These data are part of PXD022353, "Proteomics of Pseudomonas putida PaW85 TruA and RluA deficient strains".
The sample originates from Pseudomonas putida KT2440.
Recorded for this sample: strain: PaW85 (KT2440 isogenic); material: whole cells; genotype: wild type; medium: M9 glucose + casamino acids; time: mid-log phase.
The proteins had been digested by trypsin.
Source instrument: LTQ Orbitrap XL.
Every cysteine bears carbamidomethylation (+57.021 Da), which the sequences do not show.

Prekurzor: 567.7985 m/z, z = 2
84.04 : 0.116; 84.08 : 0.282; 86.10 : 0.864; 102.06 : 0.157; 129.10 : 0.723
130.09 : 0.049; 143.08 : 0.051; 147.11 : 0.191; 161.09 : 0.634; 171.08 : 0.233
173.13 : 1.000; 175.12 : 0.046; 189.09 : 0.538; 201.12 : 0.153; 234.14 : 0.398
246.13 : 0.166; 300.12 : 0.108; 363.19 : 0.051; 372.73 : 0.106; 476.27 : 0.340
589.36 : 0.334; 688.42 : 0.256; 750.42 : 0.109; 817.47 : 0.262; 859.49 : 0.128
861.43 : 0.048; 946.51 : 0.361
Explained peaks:
mz,ion
147.11,y1+
234.14,y2+
363.19,y3+
476.27,y4+
589.36,y5+
688.42,y6+
817.47,y7+
946.51,y8+
189.09,b2+
129.10,y1-H2O+
130.09,y1-NH3+
171.08,b2-H2O+
300.12,b3-H2O+
161.09,a2+
84.04,immonium E-H2O
84.08,immonium K-NH3
86.10,immonium L/I
102.06,immonium E
Rank 1: TSEEVILESK
Confidence in the match: confident
Close rivals: none
Mods: none
Molecular formula: C48H83N11O20
Monoisotopic mass: 1133.5816 Da
Precursor mass error: +0.8 ppm
Intensity explained: 77%
Backbone bonds with an ion: 8 of 9
Protein: Dipeptidase (PP_0308, Q88R26)
Position in protein: 164-173
Protein's organism: Pseudomonas putida